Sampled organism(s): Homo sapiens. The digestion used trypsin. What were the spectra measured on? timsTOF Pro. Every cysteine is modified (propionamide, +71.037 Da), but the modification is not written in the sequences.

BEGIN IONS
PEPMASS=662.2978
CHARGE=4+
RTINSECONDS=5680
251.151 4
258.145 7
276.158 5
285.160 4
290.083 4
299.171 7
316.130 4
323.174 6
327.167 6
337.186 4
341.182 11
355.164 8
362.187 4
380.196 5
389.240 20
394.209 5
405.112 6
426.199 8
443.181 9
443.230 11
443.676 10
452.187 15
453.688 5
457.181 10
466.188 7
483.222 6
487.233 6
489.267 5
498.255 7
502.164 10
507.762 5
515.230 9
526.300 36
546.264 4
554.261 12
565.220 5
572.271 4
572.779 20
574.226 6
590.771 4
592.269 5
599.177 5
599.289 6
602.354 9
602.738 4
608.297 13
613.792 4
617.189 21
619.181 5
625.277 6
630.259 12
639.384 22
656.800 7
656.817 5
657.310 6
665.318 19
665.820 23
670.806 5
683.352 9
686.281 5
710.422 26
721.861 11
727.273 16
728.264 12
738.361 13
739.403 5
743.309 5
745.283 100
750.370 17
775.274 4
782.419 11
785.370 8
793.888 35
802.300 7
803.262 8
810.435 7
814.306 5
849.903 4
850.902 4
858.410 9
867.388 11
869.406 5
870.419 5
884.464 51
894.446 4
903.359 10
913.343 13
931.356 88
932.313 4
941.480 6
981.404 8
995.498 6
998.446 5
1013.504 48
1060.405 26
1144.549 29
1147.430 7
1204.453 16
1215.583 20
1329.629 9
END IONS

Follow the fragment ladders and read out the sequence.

The precursor at m/z 662.2978, charge 4+, has a neutral mass of 2645.162 Da.

Reading from the C-terminal end, the y series starts at water plus a proton (19.018):
y2 276.158: +257.140 = a mass that would fit E + K, or R + T
y3 389.240: +113.082 = L/I
y4 526.300: +137.060 = H
y5 639.384: +113.084 = L/I
y6 710.422: +71.038 = A
y7 884.464: +174.042 = C(+71.04)
y8 1013.504: +129.040 = E
y9 1144.549: +131.045 = M
y10 1215.583: +71.034 = A
y11 1329.629: +114.046 = N
What is left from the last y ion to MH+: 1316.54 = a gap that this step does not resolve

Stepping through the b ions from the N-terminus, beginning from a proton (1.007):
b? 341.182: +340.175 = a gap that this step does not resolve
b? 515.230: +174.048 = C(+71.04)
b? 630.259: +115.029 = D
b? 745.283: +115.024 = D
b? 931.356: +186.073 = W
b? 1060.405: +129.049 = E
b? 1147.430: +87.025 = S
b? 1204.453: +57.023 = G

Between the cleavages of b 1204.453 and y 1329.629, by the precursor mass: 113.09 = L/I

Putting the steps together: [gap 340.175]CDDWESGLNAMECALHL[gap 257.140]. This is not a full sequence. L stands for leucine or isoleucine, which have the same mass.

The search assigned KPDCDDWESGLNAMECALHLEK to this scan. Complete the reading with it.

KPD accounts for the 340.175 gap (calc. 340.175).
EK accounts for the 257.140 gap (calc. 257.138).
The whole peptide comes to 2645.156 Da, against 2645.162 measured.

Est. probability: 99%
Peak assignments: 276.158 (y2) | 389.240 (y3) | 526.300 (y4) | 639.384 (y5) | 710.422 (y6) | 884.464 (y7) | 1013.504 (y8) | 1144.549 (y9) | 572.779 (y9(2+)) | 1215.583 (y10) | 608.297 (y10(2+)) | 1329.629 (y11) | 665.318 (y11(2+)) | 721.861 (y12(2+)) | 750.370 (y13(2+)) | 793.888 (y14(2+)) | 858.410 (y15(2+)) | 341.182 (b3) | 515.230 (b4) | 630.259 (b5) | 745.283 (b6) | 931.356 (b7) | 466.188 (b7(2+)) | 1060.405 (b8) | 1147.430 (b9) | 574.226 (b9(2+)) | 1204.453 (b10) | 602.738 (b10(2+)) | 258.145 (y2-H2O) | 995.498 (y8-H2O) | 498.255 (y8-H2O(2+)) | 599.289 (y10-H2O(2+)) | 656.800 (y11-NH3(2+)) | 785.370 (y14-NH3(2+)) | 849.903 (y15-NH3(2+)) | 323.174 (b3-H2O) | 727.273 (b6-H2O) | 728.264 (b6-NH3) | 913.343 (b7-H2O) | 457.181 (b7-H2O(2+)) | 565.220 (b9-H2O(2+)) | 743.309 (b13-NH3(2+)) | 487.233 (a4) | 251.151 (int. LH) | 290.083 (int. DC) | 299.171 (int. LNA) | 316.130 (int. WE) | 380.196 (int. HLE) | 502.164 (int. PDCD) | 617.189 (int. PDCDD) | 803.262 (int. PDCDDW) | 665.820 (y11(2+) 13C)